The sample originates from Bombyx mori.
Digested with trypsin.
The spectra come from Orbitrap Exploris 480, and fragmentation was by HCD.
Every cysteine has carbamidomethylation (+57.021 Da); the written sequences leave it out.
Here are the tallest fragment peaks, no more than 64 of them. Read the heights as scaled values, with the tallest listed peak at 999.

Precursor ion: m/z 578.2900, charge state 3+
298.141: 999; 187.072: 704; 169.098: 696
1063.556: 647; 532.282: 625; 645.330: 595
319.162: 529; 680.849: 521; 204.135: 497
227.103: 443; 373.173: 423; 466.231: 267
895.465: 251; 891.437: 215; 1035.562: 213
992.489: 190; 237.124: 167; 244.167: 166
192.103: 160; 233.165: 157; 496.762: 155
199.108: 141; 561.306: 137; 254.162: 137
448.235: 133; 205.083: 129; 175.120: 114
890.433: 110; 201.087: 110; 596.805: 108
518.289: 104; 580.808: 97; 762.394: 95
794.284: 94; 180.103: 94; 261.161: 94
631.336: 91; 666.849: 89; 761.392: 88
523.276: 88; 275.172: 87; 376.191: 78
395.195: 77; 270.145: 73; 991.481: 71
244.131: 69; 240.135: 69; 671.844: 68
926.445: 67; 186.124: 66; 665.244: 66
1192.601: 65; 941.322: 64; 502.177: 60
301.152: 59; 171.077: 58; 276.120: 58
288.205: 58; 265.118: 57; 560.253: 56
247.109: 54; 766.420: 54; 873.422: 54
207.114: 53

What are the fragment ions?
y_2 205.083, y_3 276.120, y_4 373.173, b_2 254.162, b_7 766.420, b_8 895.465, b_8^2 448.235, b_9^2 496.762, b_10 1063.556, b_10^2 532.282, b_11^2 580.808, b_12^2 645.330, b_13^2 680.849, y_2-H2O 187.072, b_10-H2O^2 523.276, b_13-H2O^2 671.844, a_10 1035.562, int APA 240.135, int EPA 298.141, int EPAP 395.195, int PAPEA 466.231

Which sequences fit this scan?
RPKPGTEEPAPEAPAEG
Confidence: 0.99